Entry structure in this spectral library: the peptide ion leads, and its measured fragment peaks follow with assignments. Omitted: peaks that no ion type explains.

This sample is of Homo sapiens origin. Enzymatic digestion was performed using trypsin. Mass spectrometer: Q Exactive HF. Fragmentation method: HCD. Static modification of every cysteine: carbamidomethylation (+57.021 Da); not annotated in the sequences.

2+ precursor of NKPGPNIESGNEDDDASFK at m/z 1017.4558
147.113: 0.05 "y1"
226.119: 0.10 "b2-NH3"
243.146: 0.05 "b2"
294.182: 0.09 "y2"
366.177: 0.05 "internal PGPN"
381.214: 0.09 "y3"
452.252: 0.12 "y4"
479.262: 0.07 "internal PGPNI"
567.277: 0.08 "y5"
608.305: 0.08 "internal PGPNIE"
682.306: 0.07 "y6"
797.332: 0.03 "y7"
819.350: 0.08 "y15++"
847.861: 0.03 "y16++"
887.384: 0.06 "y17-H2O++"
887.881: 0.07 "y17-NH3++"
896.387: 1.00 "y17++"
960.437: 0.06 "y18++"
1008.946: 0.16 "p-NH3++"
1097.440: 0.07 "y10"
1184.471: 0.17 "y11"
1295.506: 0.04 "y12-H2O"
1313.515: 0.16 "y12"
1426.587: 0.05 "y13"
1582.673: 0.04 "b15"
1637.697: 0.06 "y15"
1694.715: 0.06 "y16"
1791.781: 0.20 "y17"
Confidence: very strong, 99%

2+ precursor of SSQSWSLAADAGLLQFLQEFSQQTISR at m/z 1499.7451
262.151: 0.33 "y2"
372.152: 0.12 "b4-H2O"
375.235: 0.14 "y3"
390.162: 0.12 "b4"
476.284: 0.26 "y4"
558.227: 0.16 "b5-H2O"
604.342: 0.22 "y5"
714.379: 0.15 "y6-H2O"
732.402: 0.20 "y6"
819.430: 0.57 "y7"
829.379: 0.15 "b8-H2O"
847.392: 0.12 "b8"
966.500: 0.53 "y8"
1095.543: 0.52 "y9"
1223.602: 0.67 "y10"
1336.688: 0.60 "y11"
1483.758: 0.90 "y12"
1594.795: 0.21 "y13-NH3"
1611.815: 0.87 "y13"
1724.901: 0.89 "y14"
1837.994: 0.25 "y15"
1895.016: 1.00 "y16"
1966.049: 0.71 "y17"
2081.072: 0.77 "y18"
2152.115: 0.84 "y19"
2223.152: 0.88 "y20"
2336.240: 0.20 "y21"
2423.275: 0.30 "y22"
Confidence: very strong, 99%

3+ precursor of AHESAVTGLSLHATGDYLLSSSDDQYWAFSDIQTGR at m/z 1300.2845
333.189: 0.16 "y3"
338.146: 0.34 "b3"
461.248: 0.20 "y4"
478.205: 0.15 "b5-H2O"
496.216: 0.22 "b5"
574.331: 0.39 "y5"
595.284: 0.35 "b6"
689.358: 0.17 "y6"
774.376: 0.18 "b16++"
776.390: 0.51 "y7"
855.908: 0.32 "b17++"
866.441: 0.21 "b9"
912.451: 0.37 "b18++"
923.458: 0.70 "y8"
968.993: 0.23 "b19++"
994.496: 0.98 "y9"
1048.544: 0.13 "b11-H2O"
1180.576: 1.00 "y10"
1203.612: 0.15 "b12"
1214.571: 0.13 "b24++"
1278.597: 0.25 "b25++"
1343.642: 0.52 "y11"
1360.132: 0.22 "b26++"
1471.700: 0.33 "y12"
1488.695: 0.16 "b28++"
1547.753: 0.16 "b16"
1586.730: 0.28 "y13"
1652.776: 0.15 "y30++"
1788.796: 0.28 "y15"
1823.904: 0.16 "b18"
1845.858: 0.14 "y34++"
1875.831: 0.32 "y16"
1936.990: 0.19 "b19"
1962.853: 0.63 "y17"
2075.942: 0.27 "y18"
Confidence: very strong, 99%

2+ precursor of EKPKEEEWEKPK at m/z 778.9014
129.102: 0.52 "y1-H2O"
147.112: 0.05 "y1"
226.155: 0.25 "y2-H2O"
240.134: 0.35 "b2-H2O"
244.166: 0.49 "y2"
355.199: 0.04 "b3"
372.262: 0.10 "y3"
501.306: 0.03 "y4"
594.326: 0.03 "b5-H2O"
601.809: 0.05 "y9++"
613.281: 0.04 "internal PKEEE"
641.328: 0.08 "y10-H2O++"
650.333: 1.00 "y10++"
687.382: 0.07 "y5"
714.388: 0.24 "y11++"
769.896: 0.64 "p-H2O++"
799.362: 0.04 "internal PKEEEW"
816.430: 0.05 "y6"
870.422: 0.04 "b7"
945.466: 0.10 "y7"
1038.494: 0.03 "b8-H2O"
1056.500: 0.25 "b8"
1074.509: 0.18 "y8"
1167.530: 0.08 "b9-H2O"
1185.550: 0.12 "b9"
1202.605: 0.06 "y9"
1295.629: 0.11 "b10-H2O"
1299.662: 0.50 "y10"
1313.638: 0.15 "b10"
Confidence: very strong, 99%

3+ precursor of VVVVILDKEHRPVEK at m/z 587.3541
129.103: 0.18 "y1-H2O"
147.113: 0.08 "y1"
171.149: 0.87 "a2"
199.144: 0.62 "b2"
298.214: 0.14 "b3"
312.227: 0.07 "internal VVI"
472.277: 0.08 "y4"
511.793: 0.09 "y8++"
569.308: 0.12 "y9++"
625.849: 0.21 "y10++"
628.375: 0.06 "y5"
682.389: 0.45 "y11++"
731.923: 0.51 "y12++"
732.424: 0.54 "y12++ iso1"
765.437: 0.15 "y6"
772.452: 0.10 "y13-H2O++"
781.457: 1.00 "y13++"
830.994: 0.15 "y14++"
894.478: 0.13 "y7"
1022.571: 0.10 "y8"
1137.597: 0.11 "y9"
1250.690: 0.09 "y10"
Confidence: very strong, 99%